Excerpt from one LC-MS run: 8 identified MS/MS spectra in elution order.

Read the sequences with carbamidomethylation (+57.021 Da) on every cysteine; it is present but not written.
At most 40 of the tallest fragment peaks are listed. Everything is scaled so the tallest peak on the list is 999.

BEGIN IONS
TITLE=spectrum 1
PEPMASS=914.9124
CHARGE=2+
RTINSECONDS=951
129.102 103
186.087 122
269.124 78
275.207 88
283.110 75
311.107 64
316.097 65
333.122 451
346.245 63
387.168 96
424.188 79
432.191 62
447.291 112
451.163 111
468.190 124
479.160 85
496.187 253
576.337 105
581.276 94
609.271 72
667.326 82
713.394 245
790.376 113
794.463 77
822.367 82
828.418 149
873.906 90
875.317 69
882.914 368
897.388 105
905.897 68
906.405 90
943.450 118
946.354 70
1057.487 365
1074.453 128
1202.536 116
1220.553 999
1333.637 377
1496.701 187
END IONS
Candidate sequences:
#1 ANM(+15.99)YIYNDDHETAKK (confidence 99%)
Mods: oxidation on M3
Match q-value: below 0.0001
Protein match: Chloroplast lumen common family protein (KIW84_031785, A0A9D5B0S9)
Observed mass: 1827.810 Da
Peak annotations:
275.207: y2
346.245: y3
447.291: y4
576.337: y5
713.394: y6
828.418: y7
943.450: y8
1057.487: y9
1220.553: y10
1333.637: y11
667.326: y11++
1496.701: y12
822.367: y13++
186.087: b2
333.122: b3
496.187: b4
609.271: b5
129.102: y1-H2O
1202.536: y10-H2O
790.376: y13-CH4SO++
269.124: b3-CH4SO
316.097: b3-NH3
479.160: b4-NH3
468.190: a4
581.276: a5
882.914: p-CH4SO++
905.897: p-H2O++
906.405: p-NH3++
283.110: internal M(+15.99)Y-CO
311.107: internal M(+15.99)Y
424.188: internal M(+15.99)YI

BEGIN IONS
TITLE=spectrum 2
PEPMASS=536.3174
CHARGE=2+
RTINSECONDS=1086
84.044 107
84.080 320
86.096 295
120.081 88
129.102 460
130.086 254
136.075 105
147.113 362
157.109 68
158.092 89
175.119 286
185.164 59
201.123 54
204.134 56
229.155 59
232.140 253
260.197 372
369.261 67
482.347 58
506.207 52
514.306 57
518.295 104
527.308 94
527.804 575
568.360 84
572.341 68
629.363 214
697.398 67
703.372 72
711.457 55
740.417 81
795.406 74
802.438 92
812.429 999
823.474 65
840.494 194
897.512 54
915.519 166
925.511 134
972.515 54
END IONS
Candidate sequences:
#1 RLVLTQEGR (confidence 99%)
Mods: none
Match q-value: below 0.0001
Protein match: Methyltransferase type 11 domain-containing protein (KIW84_035182, A0A9D4Y325)
Observed mass: 1070.620 Da
Peak annotations:
175.119: y1
232.140: y2
703.372: y6
802.438: y7
915.519: y8
369.261: b3
482.347: b4
711.457: b6
840.494: b7
897.512: b8
157.109: y1-H2O
158.092: y1-NH3
823.474: b7-NH3
527.308: p-H2O++
527.804: p-NH3++
84.044: imm(E-H2O)
86.096: imm(L/I)

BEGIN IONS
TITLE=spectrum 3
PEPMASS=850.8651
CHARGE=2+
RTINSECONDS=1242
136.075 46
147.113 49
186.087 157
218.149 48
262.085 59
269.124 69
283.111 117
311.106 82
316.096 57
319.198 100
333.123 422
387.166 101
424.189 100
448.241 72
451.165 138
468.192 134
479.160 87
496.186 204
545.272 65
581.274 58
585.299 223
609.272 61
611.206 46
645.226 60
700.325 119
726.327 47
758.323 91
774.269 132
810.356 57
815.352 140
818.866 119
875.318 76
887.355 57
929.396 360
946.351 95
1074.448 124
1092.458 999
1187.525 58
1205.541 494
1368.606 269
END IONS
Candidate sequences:
#1 ANM(+15.99)YIYNDDHETAK (confidence 99%)
Mods: oxidation on M3
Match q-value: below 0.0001
Protein match: Chloroplast lumen common family protein (KIW84_031785, A0A9D5B0S9)
Observed mass: 1699.716 Da
Peak annotations:
147.113: y1
218.149: y2
319.198: y3
448.241: y4
585.299: y5
700.325: y6
815.352: y7
929.396: y8
1092.458: y9
1205.541: y10
1368.606: y11
758.323: y12++
186.087: b2
333.123: b3
496.186: b4
609.272: b5
1074.448: y9-H2O
1187.525: y10-H2O
726.327: y12-CH4SO++
269.124: b3-CH4SO
316.096: b3-NH3
479.160: b4-NH3
545.272: b5-CH4SO
468.192: a4
581.274: a5
818.866: p-CH4SO++
262.085: internal NM(+15.99)
283.111: internal M(+15.99)Y-CO
311.106: internal M(+15.99)Y
424.189: internal M(+15.99)YI
136.075: imm(Y)

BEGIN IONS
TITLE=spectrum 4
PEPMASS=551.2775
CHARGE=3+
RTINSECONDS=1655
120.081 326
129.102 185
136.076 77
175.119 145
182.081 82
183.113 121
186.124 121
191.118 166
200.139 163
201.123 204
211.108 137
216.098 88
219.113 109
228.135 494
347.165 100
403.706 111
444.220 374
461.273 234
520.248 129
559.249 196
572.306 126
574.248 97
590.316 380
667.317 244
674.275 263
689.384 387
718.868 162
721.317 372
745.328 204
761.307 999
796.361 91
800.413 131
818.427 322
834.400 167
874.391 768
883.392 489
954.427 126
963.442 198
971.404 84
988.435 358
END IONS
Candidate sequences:
#1 SQDKDFLEVEGKEK (confidence 99%)
Mods: none
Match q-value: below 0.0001
Protein match: Rhodanese-like domain-containing protein 10 (KIW84_076704, A0A9D4VZX6)
Observed mass: 1650.811 Da
Peak annotations:
461.273: y4
590.316: y5
689.384: y6
818.427: y7
718.868: y12++
216.098: b2
574.248: b5
721.317: b6
834.400: b7
963.442: b8
129.102: y1-H2O
572.306: y5-H2O
800.413: y7-H2O
120.081: imm(F)
Another precursor seems to contribute: INISDDGPDR/2 at m/z 551.26, with y1 175.119, b2 228.135, y4 444.220, y5 559.249, y6 674.275, y7 761.307, y8 874.391, y9 988.435

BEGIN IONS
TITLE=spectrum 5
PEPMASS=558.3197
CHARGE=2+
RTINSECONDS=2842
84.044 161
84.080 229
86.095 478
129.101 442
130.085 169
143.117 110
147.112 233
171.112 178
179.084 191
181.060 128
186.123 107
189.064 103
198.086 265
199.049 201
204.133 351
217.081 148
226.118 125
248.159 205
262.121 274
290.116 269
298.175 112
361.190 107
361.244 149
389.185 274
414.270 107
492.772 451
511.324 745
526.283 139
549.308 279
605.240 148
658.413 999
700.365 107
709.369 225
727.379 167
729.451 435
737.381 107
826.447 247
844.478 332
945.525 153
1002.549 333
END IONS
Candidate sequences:
#1 LGTDAPSIITK (confidence 99%)
Mods: none
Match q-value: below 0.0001
Protein match: Allene oxide synthase (aos, Q3LI85)
Observed mass: 1114.625 Da
Peak annotations:
147.112: y1
248.159: y2
361.244: y3
658.413: y6
729.451: y7
844.478: y8
945.525: y9
1002.549: y10
171.112: b2
129.101: y1-H2O
130.085: y1-NH3
492.772: y10-H2O++
737.381: b8-H2O
143.117: a2
549.308: p-H2O++
217.081: internal TD
298.175: internal PSI
84.080: imm(K-NH3)
86.095: imm(L/I)

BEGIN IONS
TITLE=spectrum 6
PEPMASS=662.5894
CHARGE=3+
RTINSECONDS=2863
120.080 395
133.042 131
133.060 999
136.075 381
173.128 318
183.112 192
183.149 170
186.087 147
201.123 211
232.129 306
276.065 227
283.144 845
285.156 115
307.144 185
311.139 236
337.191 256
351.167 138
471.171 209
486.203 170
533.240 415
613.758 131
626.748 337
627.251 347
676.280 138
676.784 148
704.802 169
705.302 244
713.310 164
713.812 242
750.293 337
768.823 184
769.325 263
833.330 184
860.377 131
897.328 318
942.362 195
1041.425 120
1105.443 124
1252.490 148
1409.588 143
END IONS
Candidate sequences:
#1 DCPICDATGVM(+15.99)GCPECK (confidence 90%)
Mods: oxidation on M11
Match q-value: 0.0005
Protein match: AtTam37 zinc finger domain-containing protein (KIW84_056790, A0A9D4WZA6)
Observed mass: 1984.746 Da
Peak annotations:
307.144: y2
533.240: y4
750.293: y6
897.328: y7
276.065: b2
486.203: b4
833.330: y7-CH4SO
133.042: imm(C(cam))

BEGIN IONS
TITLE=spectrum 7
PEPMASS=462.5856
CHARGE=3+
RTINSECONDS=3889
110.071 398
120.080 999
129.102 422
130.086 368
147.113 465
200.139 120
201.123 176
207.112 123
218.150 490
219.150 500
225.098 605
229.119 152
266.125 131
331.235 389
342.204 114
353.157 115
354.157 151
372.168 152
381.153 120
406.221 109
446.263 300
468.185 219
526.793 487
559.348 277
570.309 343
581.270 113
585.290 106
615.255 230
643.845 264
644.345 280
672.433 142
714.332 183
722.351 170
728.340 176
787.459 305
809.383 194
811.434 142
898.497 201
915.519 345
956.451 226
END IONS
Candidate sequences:
#1 VFSHQDILDLAK (confidence 99%)
Mods: none
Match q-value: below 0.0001
Observed mass: 1384.735 Da
Peak annotations:
147.113: y1
218.150: y2
331.235: y3
446.263: y4
559.348: y5
672.433: y6
787.459: y7
915.519: y8
526.793: y9++
570.309: y10++
643.845: y11++
129.102: y1-H2O
130.086: y1-NH3
200.139: y2-H2O
201.123: y2-NH3
898.497: y8-NH3
219.150: a2
225.098: internal SH
229.119: internal DI
266.125: internal HQ
342.204: internal DIL
353.157: internal SHQ
354.157: internal FSH-H2O
372.168: internal FSH
381.153: internal HQD
468.185: internal SHQD
110.071: imm(H)
120.080: imm(F)
644.345: y11++ 13C

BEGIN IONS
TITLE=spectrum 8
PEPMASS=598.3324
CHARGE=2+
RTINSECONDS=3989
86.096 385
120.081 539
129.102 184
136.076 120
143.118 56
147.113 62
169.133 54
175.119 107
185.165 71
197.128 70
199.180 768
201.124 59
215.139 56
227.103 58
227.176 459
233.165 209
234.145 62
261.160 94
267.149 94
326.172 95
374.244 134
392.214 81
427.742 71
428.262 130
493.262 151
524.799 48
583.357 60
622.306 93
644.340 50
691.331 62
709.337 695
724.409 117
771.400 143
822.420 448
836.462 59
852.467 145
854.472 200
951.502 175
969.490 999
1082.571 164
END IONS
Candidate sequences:
#1 ILFLSETGTSK (confidence 99%)
Mods: none
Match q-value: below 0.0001
Protein match: tRNA 4-demethylwyosine synthase (AdoMet-dependent) (KIW84_060206, A0A9D4W1X3)
Observed mass: 1194.650 Da
Peak annotations:
147.113: y1
234.145: y2
392.214: y4
493.262: y5
622.306: y6
709.337: y7
822.420: y8
969.490: y9
1082.571: y10
227.176: b2
374.244: b3
129.102: y1-H2O
691.331: y7-H2O
199.180: a2
201.124: internal LS
233.165: internal LF-CO
261.160: internal LF
86.096: imm(L/I)
120.081: imm(F)

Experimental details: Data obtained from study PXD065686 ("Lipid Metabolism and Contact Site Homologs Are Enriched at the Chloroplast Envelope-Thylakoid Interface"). Biological source: Lathyrus oleraceus. The study asks how lipids move from the chloroplast envelope to the thylakoid membrane, testing for direct membrane contacts. Pea chloroplast membranes were split into inner envelope and thylakoid fractions and then separated on continuous sucrose gradients. Serial gradient fractions were profiled by proteomics to find proteins enriched in an intermediate-density membrane population. Pea chloroplasts were lysed, and membranes were separated on discontinuous then continuous sucrose gradients. Fractions were TCA-precipitated, gel-loaded and digested in-gel with trypsin. Peptides were run by nano-LC-MS/MS on a CSH C18 column with an Orbitrap Eclipse and searched with Mascot. Sample conditions: material: chloroplast membrane fraction; extract: sucrose gradient membrane fraction, in-gel tryptic digest. Enzyme: trypsin. Acquisition instrument: Orbitrap Eclipse.